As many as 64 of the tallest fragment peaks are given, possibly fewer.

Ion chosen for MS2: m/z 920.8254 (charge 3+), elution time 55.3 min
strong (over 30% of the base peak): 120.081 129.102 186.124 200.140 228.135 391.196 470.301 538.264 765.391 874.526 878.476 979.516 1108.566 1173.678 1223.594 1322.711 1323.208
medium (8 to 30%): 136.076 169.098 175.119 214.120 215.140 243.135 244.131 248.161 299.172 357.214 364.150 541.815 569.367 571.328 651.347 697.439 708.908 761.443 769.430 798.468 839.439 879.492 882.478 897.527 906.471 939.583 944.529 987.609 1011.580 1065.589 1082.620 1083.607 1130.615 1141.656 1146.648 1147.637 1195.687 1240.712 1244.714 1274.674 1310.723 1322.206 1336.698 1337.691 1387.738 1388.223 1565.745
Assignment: DKLIVQTVNALDNLDETLNLFSER
Certainty: very high, 99%
Not ruled out: none close
Modifications: none
Chemical formula: C120H198N32O42
Precursor mass error: +7.3 ppm
Matched intensity: 65%
From protein: RNA 2'-O-methyl modification protein (NOP5/NOP56) (MMP0596, Q6LZM8)
Species: Methanococcus maripaludis
Precursor neutral mass: 2759.454 Da
Order not shown by the fragments: Q6-T7, S22-E23
Peak identities:
  175.119 y1
  391.196 y3
  538.264 y4
  651.347 y5
  765.391 y6
  878.476 y7
  979.516 y8
  1108.566 y9
  1223.594 y10
  1336.698 y11
  1565.745 y13
  1323.208 y23++
  244.131 b2
  357.214 b3
  470.301 b4
  569.367 b5
  798.468 b7
  897.527 b8
  1011.580 b9
  1082.620 b10
  541.815 b10++
  1195.687 b11
  1310.723 b12
  769.430 b14++
  1065.589 b10-NH3
  882.478 b16-H2O++
  186.124 internal VN-CO
  200.140 internal VQ-CO
  214.120 internal VN
  215.140 internal TL
  228.135 internal VQ
  299.172 internal NAL
  364.150 internal FSE
  120.081 immonium F
  1337.691 y11 isotope

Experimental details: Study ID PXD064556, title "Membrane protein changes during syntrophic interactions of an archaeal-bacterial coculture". Species listed for the study: Nitratidesulfovibrio vulgaris str. Hildenborough and Methanococcus maripaludis S2. Sample conditions: treatment: monoculture; material: whole cells; medium: CCMA medium, anaerobic, 37 °C; time: stationary phase. Proteolysis was carried out with trypsin. Run on Orbitrap Exploris 480, fragmented with HCD.